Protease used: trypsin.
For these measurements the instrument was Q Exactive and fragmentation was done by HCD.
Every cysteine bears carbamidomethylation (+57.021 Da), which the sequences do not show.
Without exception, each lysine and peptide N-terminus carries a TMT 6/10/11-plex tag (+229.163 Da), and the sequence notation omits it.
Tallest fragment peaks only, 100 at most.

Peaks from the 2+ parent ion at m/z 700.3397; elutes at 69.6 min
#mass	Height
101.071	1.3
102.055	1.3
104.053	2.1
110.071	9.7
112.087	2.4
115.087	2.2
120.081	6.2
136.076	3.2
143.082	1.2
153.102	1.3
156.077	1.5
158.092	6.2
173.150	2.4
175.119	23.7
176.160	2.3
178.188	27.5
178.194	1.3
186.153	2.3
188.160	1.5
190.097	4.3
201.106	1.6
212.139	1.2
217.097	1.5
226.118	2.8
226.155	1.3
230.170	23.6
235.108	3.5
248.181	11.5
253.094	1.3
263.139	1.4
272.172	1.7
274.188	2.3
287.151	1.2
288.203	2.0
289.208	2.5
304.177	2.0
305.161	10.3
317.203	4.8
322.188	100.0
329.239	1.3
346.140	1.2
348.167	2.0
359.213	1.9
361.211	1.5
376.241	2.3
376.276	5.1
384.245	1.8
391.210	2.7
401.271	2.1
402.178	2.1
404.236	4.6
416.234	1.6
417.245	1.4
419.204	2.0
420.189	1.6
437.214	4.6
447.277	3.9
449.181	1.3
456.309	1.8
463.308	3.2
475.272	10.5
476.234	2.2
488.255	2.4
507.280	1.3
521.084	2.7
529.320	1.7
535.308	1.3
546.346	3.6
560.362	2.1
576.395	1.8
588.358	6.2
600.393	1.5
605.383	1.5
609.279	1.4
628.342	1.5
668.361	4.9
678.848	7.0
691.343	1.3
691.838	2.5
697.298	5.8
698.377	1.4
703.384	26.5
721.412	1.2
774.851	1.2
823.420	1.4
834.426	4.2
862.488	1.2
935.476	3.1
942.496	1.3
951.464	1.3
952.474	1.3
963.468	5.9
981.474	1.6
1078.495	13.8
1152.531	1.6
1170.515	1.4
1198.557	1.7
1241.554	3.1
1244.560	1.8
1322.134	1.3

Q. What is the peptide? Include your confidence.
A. SSALDMEN(+0.98)FR (confidence 99%)

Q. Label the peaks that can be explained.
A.
102.055	immonium E
104.053	immonium M
112.087	immonium R-NH3
120.081	immonium F
158.092	y1-NH3
175.119	y1
230.170	cleaved tag
289.208	a1
304.177	y2-H2O
305.161	y2-NH3
317.203	b1
322.188	y2
376.241	a2
404.236	b2
419.204	y3-H2O
420.189	y3-NH3
437.214	y3
447.277	a3
475.272	b3
560.362	a4
588.358	b4
691.343	p-H2O^2
697.298	y5
703.384	b5
834.426	b6
935.476	a7
963.468	b7
1078.495	b8